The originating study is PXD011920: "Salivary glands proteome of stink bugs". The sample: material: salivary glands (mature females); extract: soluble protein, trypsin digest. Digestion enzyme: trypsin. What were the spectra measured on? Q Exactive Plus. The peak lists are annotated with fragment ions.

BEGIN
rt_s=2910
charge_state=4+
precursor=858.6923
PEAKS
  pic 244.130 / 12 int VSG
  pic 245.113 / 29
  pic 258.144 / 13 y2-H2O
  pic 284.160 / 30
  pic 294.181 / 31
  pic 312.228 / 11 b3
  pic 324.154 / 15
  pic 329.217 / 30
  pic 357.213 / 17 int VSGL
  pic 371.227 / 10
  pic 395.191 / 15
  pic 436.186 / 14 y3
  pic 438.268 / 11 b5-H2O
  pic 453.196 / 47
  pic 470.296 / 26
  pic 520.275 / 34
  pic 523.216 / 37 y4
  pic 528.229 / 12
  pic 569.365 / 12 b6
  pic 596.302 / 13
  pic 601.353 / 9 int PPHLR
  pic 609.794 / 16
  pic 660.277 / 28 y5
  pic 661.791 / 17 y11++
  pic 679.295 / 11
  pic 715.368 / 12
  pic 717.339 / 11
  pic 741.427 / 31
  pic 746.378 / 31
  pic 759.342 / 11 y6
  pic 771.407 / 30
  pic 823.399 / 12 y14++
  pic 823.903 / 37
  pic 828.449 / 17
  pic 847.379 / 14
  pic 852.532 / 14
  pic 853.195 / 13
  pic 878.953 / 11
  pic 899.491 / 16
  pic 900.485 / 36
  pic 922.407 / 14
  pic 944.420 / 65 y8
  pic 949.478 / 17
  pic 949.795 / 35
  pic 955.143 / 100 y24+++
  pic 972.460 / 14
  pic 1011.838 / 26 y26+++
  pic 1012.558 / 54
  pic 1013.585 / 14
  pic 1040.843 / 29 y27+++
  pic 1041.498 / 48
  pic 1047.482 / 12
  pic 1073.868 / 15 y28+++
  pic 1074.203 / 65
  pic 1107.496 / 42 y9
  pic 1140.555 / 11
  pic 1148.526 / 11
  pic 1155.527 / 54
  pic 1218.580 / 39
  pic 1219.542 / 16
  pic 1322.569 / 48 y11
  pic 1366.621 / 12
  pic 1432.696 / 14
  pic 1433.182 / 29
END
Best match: LVVSGLPPHLRPEDFEPLLSQYGQVHSC(cam)EK (0.90)
PTMs: carbamidomethylation on C28
Elemental formula: C154H239N41O46S
Calculated monoisotopic mass: 3430.7344 Da
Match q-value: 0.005
Precursor neutral mass: 3430.740 Da